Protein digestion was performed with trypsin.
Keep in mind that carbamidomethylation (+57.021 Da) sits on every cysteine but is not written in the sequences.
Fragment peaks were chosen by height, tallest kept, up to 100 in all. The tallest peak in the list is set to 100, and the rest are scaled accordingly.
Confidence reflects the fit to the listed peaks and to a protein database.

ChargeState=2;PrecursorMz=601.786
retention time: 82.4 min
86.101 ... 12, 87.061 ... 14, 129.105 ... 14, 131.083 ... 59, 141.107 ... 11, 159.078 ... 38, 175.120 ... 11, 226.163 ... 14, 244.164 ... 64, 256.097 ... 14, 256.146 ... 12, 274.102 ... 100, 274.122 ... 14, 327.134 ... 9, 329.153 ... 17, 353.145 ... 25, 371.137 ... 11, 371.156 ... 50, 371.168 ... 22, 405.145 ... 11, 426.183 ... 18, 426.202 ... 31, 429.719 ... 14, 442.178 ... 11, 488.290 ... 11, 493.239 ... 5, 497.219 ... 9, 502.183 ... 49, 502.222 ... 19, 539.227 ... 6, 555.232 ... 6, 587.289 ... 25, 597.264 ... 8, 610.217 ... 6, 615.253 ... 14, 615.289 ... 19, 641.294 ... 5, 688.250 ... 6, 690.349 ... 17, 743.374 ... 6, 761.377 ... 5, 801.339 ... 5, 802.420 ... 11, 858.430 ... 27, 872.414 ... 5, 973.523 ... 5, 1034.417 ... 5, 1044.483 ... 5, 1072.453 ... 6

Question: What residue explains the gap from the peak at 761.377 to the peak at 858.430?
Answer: The distance between the peaks is 97.053, which fits the residue mass of proline (P), 97.053.

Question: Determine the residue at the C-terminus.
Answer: K, that is, lysine.

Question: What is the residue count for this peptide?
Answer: 12 residues.

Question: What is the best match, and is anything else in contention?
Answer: SADAPASDMIPK
Est. probability: 99%

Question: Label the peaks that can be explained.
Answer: 244.164 = y2 | 488.290 = y4 | 690.349 = y6 | 761.377 = y7 | 858.430 = y8 | 429.719 = y8++ | 1044.483 = y10 | 159.078 = b2 | 274.102 = b3 | 743.374 = y7-H2O | 256.097 = b3-H2O | 327.134 = b4-H2O | 131.083 = a2 | 371.156 = internal-PASD

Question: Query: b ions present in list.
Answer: b2 and b3.

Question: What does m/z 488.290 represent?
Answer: The peak at m/z 488.290 is the ion y4, which here means the last 4 residues (MIPK), charge 1+.

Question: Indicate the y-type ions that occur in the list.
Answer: y2, y4, y6, y7, y8 and y10.

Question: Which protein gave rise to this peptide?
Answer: TonB-dependent receptor (EC547_05170, A0AB37UZX8, Helicobacter pylori), residues 847 to 858 (not unique: other genes encoding it, 39).